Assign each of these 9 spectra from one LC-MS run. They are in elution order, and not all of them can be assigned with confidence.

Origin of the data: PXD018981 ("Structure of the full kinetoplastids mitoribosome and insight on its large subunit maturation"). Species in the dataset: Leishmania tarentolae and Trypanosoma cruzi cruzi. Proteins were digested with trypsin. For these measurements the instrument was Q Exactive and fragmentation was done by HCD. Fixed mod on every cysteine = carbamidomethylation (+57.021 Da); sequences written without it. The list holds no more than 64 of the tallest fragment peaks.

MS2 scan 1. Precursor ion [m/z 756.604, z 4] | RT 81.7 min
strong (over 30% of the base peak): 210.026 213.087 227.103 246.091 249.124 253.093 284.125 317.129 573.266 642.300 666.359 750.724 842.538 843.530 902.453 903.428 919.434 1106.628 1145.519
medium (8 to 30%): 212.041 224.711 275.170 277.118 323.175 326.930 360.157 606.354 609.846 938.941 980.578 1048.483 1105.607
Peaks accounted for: b(2) 253.093, int. PDA 284.125, int. FPD 360.157, y(10)^2 573.266, b(16)^2 903.428, y(8) 919.434, b(17)^2 938.941, y(9) 1048.483, y(10) 1145.519
Proposed peptide: HDYNGPSHRAPITFPDAPEYTNEAGHK via the M+2 peak 0.60

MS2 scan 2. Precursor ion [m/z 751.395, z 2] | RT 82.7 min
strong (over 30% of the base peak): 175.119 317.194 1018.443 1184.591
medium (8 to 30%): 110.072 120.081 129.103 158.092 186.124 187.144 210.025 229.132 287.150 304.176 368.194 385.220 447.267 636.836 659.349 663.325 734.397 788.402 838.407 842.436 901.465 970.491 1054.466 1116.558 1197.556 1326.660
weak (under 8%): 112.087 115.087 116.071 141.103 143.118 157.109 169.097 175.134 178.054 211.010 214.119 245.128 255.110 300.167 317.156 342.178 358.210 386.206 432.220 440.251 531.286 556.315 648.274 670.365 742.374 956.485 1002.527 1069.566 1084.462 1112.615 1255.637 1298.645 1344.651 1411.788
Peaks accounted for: imm(R-NH3) 112.087, y(1)-H2O 157.109, y(1)-NH3 158.092, y(1) 175.119, y(2)-NH3 229.132, y(3)-NH3 300.167, y(3) 317.194, b(3)-NH3 368.194, b(3) 385.220, y(4) 432.220, y(5) 531.286, y(12)^2 636.836, y(7) 659.349, precursor-NH3^2 742.374, y(8) 788.402, b(7) 842.436, y(9) 901.465, b(9) 970.491, y(10) 1002.527, b(10) 1069.566, y(11) 1116.558, b(11) 1184.591, b(12) 1255.637, b(13) 1326.660
Proposed peptide: IDRNTLEGAVDAAR via the M+1 peak 0.99

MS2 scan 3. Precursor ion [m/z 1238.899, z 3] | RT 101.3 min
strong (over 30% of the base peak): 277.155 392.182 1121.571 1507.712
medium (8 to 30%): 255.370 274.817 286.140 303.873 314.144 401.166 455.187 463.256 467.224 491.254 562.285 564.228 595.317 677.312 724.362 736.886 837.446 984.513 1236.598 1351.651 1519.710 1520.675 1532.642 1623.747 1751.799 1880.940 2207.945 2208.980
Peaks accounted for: b(2) 277.155, int. DVA 286.140, b(3) 392.182, int. DVAD 401.166, int. PNNE 455.187, a(4) 463.256, y(3) 467.224, b(4) 491.254, b(5) 562.285, y(4) 595.317, b(6) 677.312, y(5) 724.362, y(6) 837.446, y(7) 984.513, y(8) 1121.571, y(9) 1236.598, y(12) 1507.712, b(23) 2207.945
Proposed peptide: YIDVADPNNEKASSSSSAGAGAN(deam)GVDDHFLEKYER 0.85

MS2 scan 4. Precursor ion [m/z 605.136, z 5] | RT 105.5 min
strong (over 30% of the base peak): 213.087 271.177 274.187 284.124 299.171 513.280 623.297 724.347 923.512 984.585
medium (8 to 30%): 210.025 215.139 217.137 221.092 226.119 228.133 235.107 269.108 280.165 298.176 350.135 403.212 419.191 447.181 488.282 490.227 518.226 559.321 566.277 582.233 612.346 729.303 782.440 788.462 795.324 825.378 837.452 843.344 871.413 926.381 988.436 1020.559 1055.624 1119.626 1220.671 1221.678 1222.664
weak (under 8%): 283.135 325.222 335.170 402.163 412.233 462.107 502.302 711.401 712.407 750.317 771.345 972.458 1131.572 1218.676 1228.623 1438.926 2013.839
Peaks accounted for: int. AGV 228.133, a(4) 271.177, y(2) 274.187, int. PVT-H2O 280.165, int. PDA 284.124, int. PVT 298.176, b(4) 299.171, int. PVK 325.222, int. DAY 350.135, y(4) 502.302, int. PDAYA 518.226, y(7) 788.462, y(9) 984.585, y(10) 1055.624, y(11) 1218.676, b(13) 1221.678
Proposed peptide: AAGVPVKHVSAGFPVTPDAYAPVGTKLDVR via the M+2 peak 0.90

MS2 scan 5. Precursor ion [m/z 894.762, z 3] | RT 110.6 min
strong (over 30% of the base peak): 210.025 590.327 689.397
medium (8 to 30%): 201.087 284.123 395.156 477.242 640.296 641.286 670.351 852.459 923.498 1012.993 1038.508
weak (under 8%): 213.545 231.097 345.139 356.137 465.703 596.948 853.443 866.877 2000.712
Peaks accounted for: b(2) 201.087, int. TE 231.097, b(3)-H2O 284.123, int. TEN 345.139, y(4) 477.242, y(5) 590.327, b(6)-H2O 640.296, b(6)-NH3 641.286, y(6) 689.397, y(7) 852.459, y(8) 923.498
Proposed peptide: EATENLAVLRDDSDNDAYVLSTNR via the M+1 peak 0.90

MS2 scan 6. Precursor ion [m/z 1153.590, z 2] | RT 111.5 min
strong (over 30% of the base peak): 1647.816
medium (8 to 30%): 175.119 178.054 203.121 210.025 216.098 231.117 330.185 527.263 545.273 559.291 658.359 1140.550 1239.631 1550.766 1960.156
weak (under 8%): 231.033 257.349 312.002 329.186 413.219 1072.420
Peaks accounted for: y(1) 175.119, a(2) 203.121, int. TN 216.098, b(2) 231.117, b(3) 330.185, b(4)-H2O 413.219, b(5)-H2O 527.263, b(5) 545.273, b(6) 658.359, y(10) 1140.550, y(11) 1239.631, y(14) 1550.766, y(15) 1647.816
Proposed peptide: MVVTNIPPVDVGPETHAEMIR via the M+1 peak 0.90

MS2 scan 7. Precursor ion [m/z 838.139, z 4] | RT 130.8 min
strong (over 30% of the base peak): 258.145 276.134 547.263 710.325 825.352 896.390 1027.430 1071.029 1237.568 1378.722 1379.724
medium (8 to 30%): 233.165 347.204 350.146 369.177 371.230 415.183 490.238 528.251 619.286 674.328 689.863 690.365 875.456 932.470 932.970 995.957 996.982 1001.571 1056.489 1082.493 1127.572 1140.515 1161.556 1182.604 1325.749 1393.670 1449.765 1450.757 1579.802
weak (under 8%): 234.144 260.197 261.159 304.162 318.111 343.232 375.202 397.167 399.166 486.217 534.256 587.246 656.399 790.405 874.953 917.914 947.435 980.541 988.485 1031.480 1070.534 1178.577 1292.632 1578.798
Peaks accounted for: b(3) 276.134, y(2) 304.162, int. MAD 318.111, b(4) 375.202, int. PWD 399.166, int. TSEP 415.183, int. PLMAD 528.251, y(4) 547.263, b(6)-H2O 587.246, y(10)^2 619.286, y(5) 710.325, y(6) 825.352, y(7) 896.390, y(8) 1027.430, b(19)^2 1056.489, y(9) 1140.515, b(21)^2 1161.556, y(10) 1237.568
Proposed peptide: FAGVDDNPTITHKPWDTSEPLMADYGWER via the M+1 peak 0.90

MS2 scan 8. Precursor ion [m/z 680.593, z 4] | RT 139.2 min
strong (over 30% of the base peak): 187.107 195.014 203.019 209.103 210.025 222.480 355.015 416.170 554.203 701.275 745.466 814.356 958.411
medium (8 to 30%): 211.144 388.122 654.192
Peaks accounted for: b(3) 416.170, y(4) 554.203, y(5) 701.275, y(6) 814.356, b(9)-H2O 958.411
Proposed peptide: FMHVDSTSAPPLPLVQAILFCCSK via the M+1 peak 0.60

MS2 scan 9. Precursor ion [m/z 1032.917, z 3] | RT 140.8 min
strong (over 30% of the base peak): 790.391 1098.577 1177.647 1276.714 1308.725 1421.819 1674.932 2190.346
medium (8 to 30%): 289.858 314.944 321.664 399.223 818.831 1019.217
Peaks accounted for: int. DALV 399.223, b(10) 1098.577, y(9) 1177.647, y(10) 1276.714, b(12) 1308.725, y(14) 1674.932
Proposed peptide: SIRVEDALVDPLLPTTVVPLHWLDQLR via the M+1 peak 0.60